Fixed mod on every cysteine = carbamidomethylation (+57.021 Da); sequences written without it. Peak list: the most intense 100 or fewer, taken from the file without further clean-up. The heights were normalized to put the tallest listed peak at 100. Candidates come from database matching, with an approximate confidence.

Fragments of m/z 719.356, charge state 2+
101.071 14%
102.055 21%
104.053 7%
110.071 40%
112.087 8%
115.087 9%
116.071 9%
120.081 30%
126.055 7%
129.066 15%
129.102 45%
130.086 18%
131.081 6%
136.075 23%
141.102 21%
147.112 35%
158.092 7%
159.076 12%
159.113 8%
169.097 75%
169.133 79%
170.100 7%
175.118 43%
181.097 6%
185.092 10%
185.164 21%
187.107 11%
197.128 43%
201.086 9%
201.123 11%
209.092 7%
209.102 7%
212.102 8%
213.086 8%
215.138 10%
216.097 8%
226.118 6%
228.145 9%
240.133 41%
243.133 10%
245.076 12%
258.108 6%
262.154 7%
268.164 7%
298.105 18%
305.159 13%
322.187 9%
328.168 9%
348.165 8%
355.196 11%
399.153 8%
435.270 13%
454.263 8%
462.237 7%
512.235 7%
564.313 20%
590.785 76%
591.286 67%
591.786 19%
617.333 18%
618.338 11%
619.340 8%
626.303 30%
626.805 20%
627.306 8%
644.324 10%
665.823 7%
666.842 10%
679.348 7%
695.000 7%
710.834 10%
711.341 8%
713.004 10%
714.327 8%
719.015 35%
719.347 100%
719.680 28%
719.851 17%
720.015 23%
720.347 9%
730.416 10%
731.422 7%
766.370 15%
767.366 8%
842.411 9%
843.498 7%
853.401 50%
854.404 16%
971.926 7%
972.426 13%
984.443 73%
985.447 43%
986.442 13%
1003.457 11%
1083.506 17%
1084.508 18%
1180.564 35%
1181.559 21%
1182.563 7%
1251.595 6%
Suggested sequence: VSAPVMSSDELFR
ID confidence: 0.99
Modifications: none
Calculated monoisotopic mass: 1436.6970 Da
Cleavages seen: 10 of 12
Protein's organism: Brugia malayi
What each peak is: immonium E (102.055) | immonium M (104.053) | immonium R-NH3 (112.087) | immonium F (120.081) | int SA-CO (131.081) | y1-NH3 (158.092) | int SA (159.076) | a2 (159.113) | b2-H2O (169.097) | int PV-CO (169.133) | b2-H2O isotope (170.100) | y1 (175.118) | b2 (187.107) | int PV (197.128) | int EL-CO (215.138) | b3-H2O (240.133) | int EL (243.133) | int DE (245.076) | int APV (268.164) | y2-NH3 (305.159) | y2 (322.187) | int PVM (328.168) | b4 (355.196) | y3 (435.270) | b5 (454.263) | y4 (564.313) | y10²⁺ (590.785) | y10²⁺ isotope (591.286) | y10²⁺ 2nd isotope (591.786) | y11²⁺ (626.303) | y11²⁺ isotope (626.805) | y11²⁺ 2nd isotope (627.306) | precursor-NH3²⁺ (710.834) | precursor-NH3²⁺ isotope (711.341) | y6 (766.370) | y7 (853.401) | y7 isotope (854.404) | y8 (984.443) | y8 isotope (985.447) | y9 (1083.506) | y9 isotope (1084.508) | y10 (1180.564) | y10 isotope (1181.559) | y10 2nd isotope (1182.563) | y11 (1251.595)

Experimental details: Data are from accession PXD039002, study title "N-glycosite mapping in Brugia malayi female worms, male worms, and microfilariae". Taxon: Brugia malayi. Conditions of this sample: material: whole worms; time: adult male; treatment: PNGase F deglycosylation in 18O water; extract: total tryptic peptides (no enrichment). The protein sample was treated with trypsin for digestion. Source instrument: Q Exactive.